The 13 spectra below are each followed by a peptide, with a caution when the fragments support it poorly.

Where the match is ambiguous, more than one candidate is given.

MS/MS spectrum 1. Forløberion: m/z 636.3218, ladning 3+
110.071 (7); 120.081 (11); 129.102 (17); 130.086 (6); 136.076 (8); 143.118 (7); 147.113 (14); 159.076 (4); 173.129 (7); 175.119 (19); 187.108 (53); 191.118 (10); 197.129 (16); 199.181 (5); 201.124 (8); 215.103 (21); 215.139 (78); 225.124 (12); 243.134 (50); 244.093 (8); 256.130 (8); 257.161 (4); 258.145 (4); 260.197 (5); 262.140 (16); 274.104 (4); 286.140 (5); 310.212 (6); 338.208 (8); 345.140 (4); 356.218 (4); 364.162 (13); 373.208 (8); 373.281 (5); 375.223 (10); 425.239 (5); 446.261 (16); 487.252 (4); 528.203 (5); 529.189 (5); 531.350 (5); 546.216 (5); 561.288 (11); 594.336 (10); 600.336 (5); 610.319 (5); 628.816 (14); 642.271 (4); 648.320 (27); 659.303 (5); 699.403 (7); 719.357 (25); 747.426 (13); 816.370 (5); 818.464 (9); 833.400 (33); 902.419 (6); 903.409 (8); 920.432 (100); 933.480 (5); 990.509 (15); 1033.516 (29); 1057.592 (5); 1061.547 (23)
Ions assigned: 120.081 is imm(F), 129.102 is y1-18, 130.086 is y1-17, 147.113 is y1, 159.076 is int AS, 173.129 is int IS-28, 201.124 is int IS, 215.139 is a2, 225.124 is b2-18, 243.134 is b2, 262.140 is y2, 274.104 is int ASD, 338.208 is int ELI-18, 345.140 is int ASDA, 356.218 is int ELI, 375.223 is y3, 446.261 is y4, 561.288 is y5, 648.320 is y6, 719.357 is y7, 816.370 is y8-17, 833.400 is y8, 902.419 is y9-18, 903.409 is y9-17, 920.432 is y9, 1033.516 is y10
Assignment: EIFLQ[Deamidated]ELISNASDALDK, probability 0.70 or EIFLQELISNASDALDK picked at isotope +1, probability 0.15
The extra dalton could be deamidation or an isotope peak.

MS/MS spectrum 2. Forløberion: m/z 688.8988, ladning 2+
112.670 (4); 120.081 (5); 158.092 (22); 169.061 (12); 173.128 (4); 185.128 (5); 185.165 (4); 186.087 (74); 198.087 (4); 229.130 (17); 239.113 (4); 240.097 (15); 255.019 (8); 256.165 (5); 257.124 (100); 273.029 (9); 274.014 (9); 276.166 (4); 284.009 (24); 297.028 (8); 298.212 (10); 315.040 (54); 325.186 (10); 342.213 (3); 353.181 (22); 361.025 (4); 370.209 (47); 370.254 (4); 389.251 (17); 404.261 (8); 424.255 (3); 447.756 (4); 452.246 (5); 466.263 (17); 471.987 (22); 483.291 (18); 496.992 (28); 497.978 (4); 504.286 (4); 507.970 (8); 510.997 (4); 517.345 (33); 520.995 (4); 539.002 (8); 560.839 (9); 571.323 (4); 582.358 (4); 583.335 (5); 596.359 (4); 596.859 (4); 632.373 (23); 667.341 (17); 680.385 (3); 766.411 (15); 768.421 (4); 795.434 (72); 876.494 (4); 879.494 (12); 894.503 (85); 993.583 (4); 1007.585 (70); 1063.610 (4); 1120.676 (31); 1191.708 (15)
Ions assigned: 158.092 is a2, 169.061 is b2-17, 185.128 is int AL, 186.087 is b2, 229.130 is a3, 239.113 is b3-18, 240.097 is b3-17, 256.165 is int AAL, 257.124 is b3, 298.212 is int ALL, 342.213 is a4, 353.181 is b4-17, 370.209 is b4, 404.261 is y3, 447.756 is y7^2+, 466.263 is b5-17, 483.291 is b5, 517.345 is y4, 560.839 is y9^2+, 582.358 is b6, 596.359 is y10^2+, 596.859 is y10^2+ M+1, 632.373 is y5, 680.385 is p-17^2+, 795.434 is y6, 876.494 is y7-18, 894.503 is y7, 1007.585 is y8, 1120.676 is y9, 1191.708 is y10
Assignment: NAALLVYDITRK, probability 0.99
Formula: C62H105N17O18
Theoretical neutral mass: 1375.7823 Da
Intensity explained: 69%

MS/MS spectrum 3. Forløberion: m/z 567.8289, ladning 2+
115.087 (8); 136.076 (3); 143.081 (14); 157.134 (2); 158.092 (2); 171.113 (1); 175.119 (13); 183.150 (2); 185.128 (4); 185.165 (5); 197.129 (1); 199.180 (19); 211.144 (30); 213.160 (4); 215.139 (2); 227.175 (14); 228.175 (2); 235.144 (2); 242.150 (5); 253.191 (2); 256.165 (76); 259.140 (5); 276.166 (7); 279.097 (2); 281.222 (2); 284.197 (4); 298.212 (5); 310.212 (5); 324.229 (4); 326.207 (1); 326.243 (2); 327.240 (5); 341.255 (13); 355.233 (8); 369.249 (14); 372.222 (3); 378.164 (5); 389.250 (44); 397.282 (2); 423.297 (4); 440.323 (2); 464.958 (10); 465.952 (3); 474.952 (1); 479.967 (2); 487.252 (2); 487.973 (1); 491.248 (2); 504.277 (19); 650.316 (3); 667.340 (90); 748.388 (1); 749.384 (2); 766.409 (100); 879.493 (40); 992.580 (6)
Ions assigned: 115.087 is a2, 136.076 is imm(Y), 143.081 is b2, 157.134 is int AL-28, 158.092 is y1-17, 175.119 is y1, 185.128 is int AL, 185.165 is int LV-28, 197.129 is int IT-18, 199.180 is int LL-28, 213.160 is int LV, 215.139 is int IT, 227.175 is int LL, 256.165 is b3, 259.140 is y2-17, 276.166 is y2, 279.097 is int YD, 298.212 is int ALL, 326.243 is int LLV, 341.255 is a4, 369.249 is b4, 372.222 is y3-17, 378.164 is int VYD, 389.250 is y3, 397.282 is int ALLV, 487.252 is y4-17, 491.248 is int LVYD, 504.277 is y4, 650.316 is y5-17, 667.340 is y5, 749.384 is y6-17, 766.409 is y6, 879.493 is y7, 992.580 is y8
Assignment: AALLVYDITR, probability 0.99
Formula: C52H87N13O15
Theoretical neutral mass: 1133.6445 Da
Intensity explained: 84%

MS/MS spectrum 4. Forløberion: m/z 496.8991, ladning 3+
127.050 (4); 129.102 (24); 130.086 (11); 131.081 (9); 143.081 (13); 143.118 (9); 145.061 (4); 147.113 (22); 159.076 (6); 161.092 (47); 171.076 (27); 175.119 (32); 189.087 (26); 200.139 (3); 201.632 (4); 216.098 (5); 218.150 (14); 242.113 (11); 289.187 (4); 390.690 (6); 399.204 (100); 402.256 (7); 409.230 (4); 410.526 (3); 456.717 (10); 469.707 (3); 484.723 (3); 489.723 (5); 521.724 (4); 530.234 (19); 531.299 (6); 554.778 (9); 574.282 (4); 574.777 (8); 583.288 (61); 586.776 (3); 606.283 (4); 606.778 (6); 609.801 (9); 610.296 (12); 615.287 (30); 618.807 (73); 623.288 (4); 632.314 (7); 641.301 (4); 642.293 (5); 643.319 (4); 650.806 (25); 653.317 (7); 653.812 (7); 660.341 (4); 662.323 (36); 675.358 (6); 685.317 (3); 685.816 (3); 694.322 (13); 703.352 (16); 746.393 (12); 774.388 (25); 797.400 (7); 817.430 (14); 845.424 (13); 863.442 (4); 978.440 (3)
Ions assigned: 131.081 is int SA-28, 159.076 is int SA, 161.092 is a2, 171.076 is b2-18, 175.119 is y1, 189.087 is b2, 201.632 is y3^2+, 216.098 is int SAG, 242.113 is b3-18, 390.690 is y6-17^2+, 399.204 is y6^2+, 402.256 is y3, 410.526 is y10^3+, 456.717 is y7^2+, 521.724 is y8-17^2+, 530.234 is y8^2+, 531.299 is y4, 554.778 is y9-64^2+, 583.288 is y10-64^2+, 586.776 is y9^2+, 606.283 is y10-18^2+, 606.778 is y10-17^2+, 615.287 is y10^2+, 618.807 is y11-64^2+, 642.293 is y11-17^2+, 643.319 is y5-17, 650.806 is y11^2+, 660.341 is y5, 662.323 is y12-64^2+, 685.317 is y12-18^2+, 685.816 is y12-18^2+ M+1, 694.322 is y12^2+, 797.400 is y6
Assignment: TSAGIM[Oxidation]DHEEARR, probability 0.99
Formula: C58H97N21O23S
Theoretical neutral mass: 1487.6787 Da
Intensity explained: 68%

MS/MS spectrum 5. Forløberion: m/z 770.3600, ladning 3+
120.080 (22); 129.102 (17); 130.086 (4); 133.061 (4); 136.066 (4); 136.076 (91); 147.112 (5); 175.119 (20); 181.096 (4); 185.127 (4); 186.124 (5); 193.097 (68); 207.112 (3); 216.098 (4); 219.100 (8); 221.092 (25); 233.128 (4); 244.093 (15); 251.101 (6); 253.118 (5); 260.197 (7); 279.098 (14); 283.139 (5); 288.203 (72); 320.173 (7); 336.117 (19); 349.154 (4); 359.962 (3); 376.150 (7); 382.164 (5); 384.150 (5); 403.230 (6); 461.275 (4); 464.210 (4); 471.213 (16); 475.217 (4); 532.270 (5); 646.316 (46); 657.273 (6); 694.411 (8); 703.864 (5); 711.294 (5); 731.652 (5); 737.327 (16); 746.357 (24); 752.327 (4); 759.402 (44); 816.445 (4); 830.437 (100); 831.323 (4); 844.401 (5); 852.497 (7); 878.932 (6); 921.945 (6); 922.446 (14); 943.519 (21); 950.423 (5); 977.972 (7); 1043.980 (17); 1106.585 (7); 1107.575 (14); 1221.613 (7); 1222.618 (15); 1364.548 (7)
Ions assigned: 120.080 is imm(F), 136.076 is imm(Y), 175.119 is y1, 185.127 is int IA, 186.124 is int GK, 216.098 is int N[Deamidated]Q-28, 244.093 is int N[Deamidated]Q, 251.101 is a2, 279.098 is b2, 288.203 is y2, 336.117 is int YDG, 403.230 is y3, 461.275 is int YIAL, 532.270 is y4, 646.316 is y5, 703.864 is y12^2+, 759.402 is y6, 830.437 is y7, 943.519 is y8, 1106.585 is y9, 1221.613 is y10
Assignment: YN[Deamidated]QFAYDGKDYIALNEDLR, probability 0.99
Formula: C104H149N25O35
Theoretical neutral mass: 2308.0648 Da
Intensity explained: 56%

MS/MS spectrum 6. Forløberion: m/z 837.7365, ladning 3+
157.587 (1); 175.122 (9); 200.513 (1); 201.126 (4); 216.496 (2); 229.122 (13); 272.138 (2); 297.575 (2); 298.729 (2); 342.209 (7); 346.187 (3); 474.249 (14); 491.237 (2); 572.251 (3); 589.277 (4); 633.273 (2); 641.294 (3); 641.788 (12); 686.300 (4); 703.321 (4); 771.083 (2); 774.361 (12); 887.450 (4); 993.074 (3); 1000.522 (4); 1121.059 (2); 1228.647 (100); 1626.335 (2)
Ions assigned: 175.122 is y1, 201.126 is int VE-28, 229.122 is int VE, 272.138 is y2-17, 342.209 is int VEI, 346.187 is y3, 474.249 is y4, 572.251 is y5-17, 589.277 is y5, 686.300 is y6-17, 703.321 is y6, 774.361 is y7, 887.450 is y8, 1000.522 is y9, 1228.647 is y11
Assignment: YSC[Carbamidomethyl]VGVFQQGRVEILANDQGNR picked at isotope +1, probability 0.40 or YSC[Carbamidomethyl]VGVFQQ[Deamidated]GRVEILANDQGNR, probability 0.25 or YSC[Carbamidomethyl]VGVFQ[Deamidated]QGRVEILANDQGNR, probability 0.25

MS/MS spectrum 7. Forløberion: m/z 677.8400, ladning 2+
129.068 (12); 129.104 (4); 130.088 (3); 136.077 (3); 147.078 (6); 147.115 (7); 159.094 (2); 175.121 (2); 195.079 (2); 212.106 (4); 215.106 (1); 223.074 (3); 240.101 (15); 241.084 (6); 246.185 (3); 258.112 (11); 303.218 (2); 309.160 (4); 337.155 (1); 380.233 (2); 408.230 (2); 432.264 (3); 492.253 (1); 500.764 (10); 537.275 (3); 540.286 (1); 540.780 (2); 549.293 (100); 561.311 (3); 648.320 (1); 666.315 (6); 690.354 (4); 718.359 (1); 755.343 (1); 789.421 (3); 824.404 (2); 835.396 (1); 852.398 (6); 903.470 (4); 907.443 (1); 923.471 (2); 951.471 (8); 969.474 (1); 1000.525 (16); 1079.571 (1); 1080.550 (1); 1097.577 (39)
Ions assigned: 129.104 is y1-18, 130.088 is y1-17, 147.115 is y1, 159.094 is imm(W), 212.106 is int PN, 240.101 is b2-18, 241.084 is b2-17, 246.185 is y2, 258.112 is b2, 309.160 is int PPN, 337.155 is b3-18, 408.230 is int PPNV, 432.264 is y3, 492.253 is y8-17^2+, 500.764 is y8^2+, 537.275 is int PPNVE, 540.286 is y9-18^2+, 540.780 is y9-17^2+, 549.293 is y9^2+, 561.311 is y4, 666.315 is int PPNVEE, 690.354 is y5, 755.343 is int PNVEEW, 789.421 is y6, 903.470 is y7, 1000.525 is y8, 1079.571 is y9-18, 1080.550 is y9-17, 1097.577 is y9
Assignment: EQPPNVEEWVK, probability 0.99
Formula: C61H91N15O20
Theoretical neutral mass: 1353.6565 Da
Intensity explained: 82%

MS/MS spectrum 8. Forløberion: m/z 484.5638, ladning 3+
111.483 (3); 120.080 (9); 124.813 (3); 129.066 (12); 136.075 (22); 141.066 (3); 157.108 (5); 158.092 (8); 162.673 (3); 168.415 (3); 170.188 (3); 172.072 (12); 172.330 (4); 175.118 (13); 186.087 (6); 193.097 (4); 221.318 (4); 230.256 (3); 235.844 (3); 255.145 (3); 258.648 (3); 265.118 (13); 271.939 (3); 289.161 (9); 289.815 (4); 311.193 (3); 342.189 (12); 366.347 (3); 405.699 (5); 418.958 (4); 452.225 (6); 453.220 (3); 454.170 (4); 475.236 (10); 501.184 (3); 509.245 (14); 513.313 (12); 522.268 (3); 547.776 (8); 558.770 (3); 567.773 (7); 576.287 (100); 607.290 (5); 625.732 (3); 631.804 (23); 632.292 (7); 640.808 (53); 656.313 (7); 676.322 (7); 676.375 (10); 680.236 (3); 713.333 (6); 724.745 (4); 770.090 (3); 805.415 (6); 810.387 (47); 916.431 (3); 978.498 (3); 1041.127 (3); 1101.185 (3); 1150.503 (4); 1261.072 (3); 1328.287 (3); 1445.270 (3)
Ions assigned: 120.080 is imm(F), 136.075 is imm(Y), 157.108 is y1-18, 158.092 is y1-17, 172.072 is b2, 175.118 is y1, 186.087 is int GQ, 289.161 is y3, 342.189 is int GQR, 405.699 is y8^2+, 452.225 is y4, 475.236 is y9-17^2+, 509.245 is y5, 547.776 is y10^2+, 567.773 is y11-17^2+, 576.287 is y11^2+, 631.804 is y12-18^2+, 632.292 is y12-17^2+, 640.808 is y12^2+, 656.313 is y6, 676.322 is y13^2+, 713.333 is y7, 810.387 is y8
Assignment: [Carbamyl]-GAEGQRPGFGYGGR, probability 0.99
Formula: C61H90N22O20
Theoretical neutral mass: 1450.6702 Da
Intensity explained: 70%

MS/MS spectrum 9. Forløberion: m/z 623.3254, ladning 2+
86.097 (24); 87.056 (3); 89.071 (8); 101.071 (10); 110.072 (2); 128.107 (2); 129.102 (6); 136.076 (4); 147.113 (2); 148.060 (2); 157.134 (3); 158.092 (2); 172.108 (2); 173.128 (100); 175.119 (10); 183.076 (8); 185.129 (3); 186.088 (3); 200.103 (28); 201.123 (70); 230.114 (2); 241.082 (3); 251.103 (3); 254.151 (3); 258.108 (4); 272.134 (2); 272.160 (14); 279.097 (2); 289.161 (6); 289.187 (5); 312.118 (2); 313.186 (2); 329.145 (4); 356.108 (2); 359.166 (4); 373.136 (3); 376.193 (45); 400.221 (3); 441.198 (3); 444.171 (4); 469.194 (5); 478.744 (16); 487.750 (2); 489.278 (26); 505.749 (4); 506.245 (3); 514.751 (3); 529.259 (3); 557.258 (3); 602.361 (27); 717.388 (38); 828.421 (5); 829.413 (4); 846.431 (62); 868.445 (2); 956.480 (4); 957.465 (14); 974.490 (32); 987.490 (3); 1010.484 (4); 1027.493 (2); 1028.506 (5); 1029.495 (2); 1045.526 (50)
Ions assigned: 86.097 is imm(L/I), 87.056 is imm(N), 101.071 is imm(Q), 157.134 is int LA-28, 158.092 is y1-17, 172.108 is int AQ-28, 173.128 is a2, 175.119 is y1, 185.129 is int LA, 200.103 is int AQ, 201.123 is b2, 230.114 is int QE-28, 254.151 is b3-18, 258.108 is int QE, 272.134 is y2-17, 272.160 is b3, 289.161 is y2, 313.186 is int LAQ, 329.145 is int AQE, 359.166 is y3-17, 373.136 is int QED, 376.193 is y3, 400.221 is b4, 444.171 is int AQED, 478.744 is y8-18^2+, 487.750 is y8^2+, 489.278 is y4, 514.751 is y9-17^2+, 529.259 is b5, 602.361 is y5, 717.388 is y6, 828.421 is y7-18, 846.431 is y7, 956.480 is y8-18, 957.465 is y8-17, 974.490 is y8, 1028.506 is y9-17, 1045.526 is y9
Assignment: SLAQEDLISNR, probability 0.99
Formula: C51H88N16O20
Theoretical neutral mass: 1244.6361 Da
Intensity explained: 88%

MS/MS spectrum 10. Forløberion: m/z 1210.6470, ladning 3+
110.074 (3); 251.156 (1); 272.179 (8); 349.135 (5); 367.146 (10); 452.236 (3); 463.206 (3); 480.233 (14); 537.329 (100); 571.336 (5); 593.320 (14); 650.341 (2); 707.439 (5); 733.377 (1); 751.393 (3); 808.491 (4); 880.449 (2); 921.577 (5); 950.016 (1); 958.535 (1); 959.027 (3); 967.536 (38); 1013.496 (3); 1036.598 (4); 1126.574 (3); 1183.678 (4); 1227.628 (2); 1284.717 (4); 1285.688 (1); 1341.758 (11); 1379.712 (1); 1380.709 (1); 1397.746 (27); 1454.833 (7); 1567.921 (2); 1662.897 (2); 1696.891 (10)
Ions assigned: 1036.598 is y10
Assignment: SVLVQVYEGERAMTKDNNLLGKFDLTGIPPAPR picked at isotope +1, probability 0.55

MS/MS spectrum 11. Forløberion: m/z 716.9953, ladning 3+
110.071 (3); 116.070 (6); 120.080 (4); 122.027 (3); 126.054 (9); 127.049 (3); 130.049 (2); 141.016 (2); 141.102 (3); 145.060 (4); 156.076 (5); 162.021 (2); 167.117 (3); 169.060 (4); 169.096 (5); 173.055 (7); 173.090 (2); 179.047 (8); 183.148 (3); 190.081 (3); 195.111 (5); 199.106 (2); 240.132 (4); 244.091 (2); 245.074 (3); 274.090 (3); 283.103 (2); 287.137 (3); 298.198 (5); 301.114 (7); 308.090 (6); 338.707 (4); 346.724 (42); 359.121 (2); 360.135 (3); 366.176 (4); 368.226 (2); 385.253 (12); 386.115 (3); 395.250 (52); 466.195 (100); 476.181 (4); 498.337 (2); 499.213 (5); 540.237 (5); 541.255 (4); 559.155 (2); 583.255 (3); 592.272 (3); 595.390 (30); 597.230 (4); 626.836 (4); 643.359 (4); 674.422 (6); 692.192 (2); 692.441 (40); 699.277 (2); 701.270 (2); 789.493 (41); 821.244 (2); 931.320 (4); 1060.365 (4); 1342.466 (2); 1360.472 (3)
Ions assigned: 141.102 is int PA-28, 145.060 is a2, 167.117 is int PP-28, 169.096 is int PA, 173.055 is b2, 195.111 is int PP, 240.132 is int PAA, 244.091 is int DQ, 245.074 is int DE, 283.103 is b3-18, 298.198 is y5^2+, 301.114 is b3, 346.724 is y6^2+, 368.226 is y3-17, 385.253 is y3, 395.250 is y7^2+, 498.337 is y4, 499.213 is int PAASGD, 540.237 is b6, 595.390 is y5, 692.441 is y6, 789.493 is y7, 1342.466 is b14-18, 1360.472 is b14
Assignment: GDQPAASGDSDDDEPPPLPRL, probability 0.90
Formula: C89H137N25O37
Theoretical neutral mass: 2147.9607 Da
Intensity explained: 54%

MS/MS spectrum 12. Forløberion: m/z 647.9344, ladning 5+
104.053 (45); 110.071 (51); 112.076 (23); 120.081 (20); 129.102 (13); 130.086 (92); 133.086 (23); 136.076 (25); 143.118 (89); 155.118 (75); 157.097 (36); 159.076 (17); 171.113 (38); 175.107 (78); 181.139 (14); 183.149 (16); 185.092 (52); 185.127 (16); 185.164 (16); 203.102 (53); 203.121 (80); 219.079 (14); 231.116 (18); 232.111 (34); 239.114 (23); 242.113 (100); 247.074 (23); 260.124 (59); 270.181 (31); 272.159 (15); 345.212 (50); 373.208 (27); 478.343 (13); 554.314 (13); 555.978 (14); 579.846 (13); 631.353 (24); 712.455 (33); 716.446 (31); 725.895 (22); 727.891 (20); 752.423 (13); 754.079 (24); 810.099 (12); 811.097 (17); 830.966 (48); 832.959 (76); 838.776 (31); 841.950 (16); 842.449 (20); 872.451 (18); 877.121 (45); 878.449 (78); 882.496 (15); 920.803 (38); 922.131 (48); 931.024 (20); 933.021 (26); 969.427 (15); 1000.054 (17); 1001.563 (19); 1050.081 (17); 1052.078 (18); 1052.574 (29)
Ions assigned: 104.053 is imm(M), 110.071 is imm(H), 136.076 is imm(Y), 175.107 is a2, 185.092 is b2-18, 203.102 is b2, 242.113 is b3-18, 260.124 is b3, 270.181 is int GIV, 272.159 is int TGI, 345.212 is a4, 373.208 is b4, 727.891 is y13^2+, 811.097 is y23^3+, 832.959 is y15^2+, 878.449 is y25^3+, 882.496 is y16^2+, 922.131 is y26^3+, 933.021 is y17^2+, 1052.078 is y19^2+, 1052.574 is y19^2+ M+1
Assignment: TTGIVMDSGDGVTHTVPIYEGNALPHATLRL, probability 0.90
Formula: C141H227N39O46S
Theoretical neutral mass: 3234.6343 Da
Intensity explained: 43%

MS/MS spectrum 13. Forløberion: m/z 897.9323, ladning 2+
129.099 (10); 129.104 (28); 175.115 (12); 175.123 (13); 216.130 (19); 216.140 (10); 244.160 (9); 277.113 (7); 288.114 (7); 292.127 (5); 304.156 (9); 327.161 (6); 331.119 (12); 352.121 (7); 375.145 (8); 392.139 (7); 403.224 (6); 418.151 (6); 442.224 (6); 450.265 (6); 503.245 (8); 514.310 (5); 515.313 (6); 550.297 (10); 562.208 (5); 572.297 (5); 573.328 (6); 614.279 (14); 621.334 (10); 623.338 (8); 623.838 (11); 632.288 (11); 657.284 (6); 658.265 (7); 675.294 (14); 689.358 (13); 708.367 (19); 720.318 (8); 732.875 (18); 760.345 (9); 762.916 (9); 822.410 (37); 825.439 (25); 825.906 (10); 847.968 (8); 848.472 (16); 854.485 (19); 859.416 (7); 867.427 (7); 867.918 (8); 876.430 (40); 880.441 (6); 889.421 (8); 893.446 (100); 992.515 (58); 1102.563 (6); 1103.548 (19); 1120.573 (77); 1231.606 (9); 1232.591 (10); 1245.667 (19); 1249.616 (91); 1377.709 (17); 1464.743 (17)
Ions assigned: 550.297 is y4, 614.279 is b12-18^2+, 621.334 is y5, 657.284 is b6-18, 658.265 is b6-17, 675.294 is b6, 689.358 is y12^2+, 708.367 is y6, 732.875 is y13^2+, 822.410 is y7, 825.906 is y15^2+, 889.421 is p-17^2+, 893.446 is y8, 992.515 is y9, 1102.563 is y10-18, 1103.548 is y10-17, 1120.573 is y10, 1231.606 is y11-18, 1232.591 is y11-17, 1249.616 is y11, 1377.709 is y12, 1464.743 is y13
Assignment: [Carbamyl]-TGESKEQVANSAFVER, probability 0.99
Formula: C74H119N23O29
Theoretical neutral mass: 1793.8544 Da
Intensity explained: 56%

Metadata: Species of origin: Homo sapiens. The peptide ions were fragmented by HCD.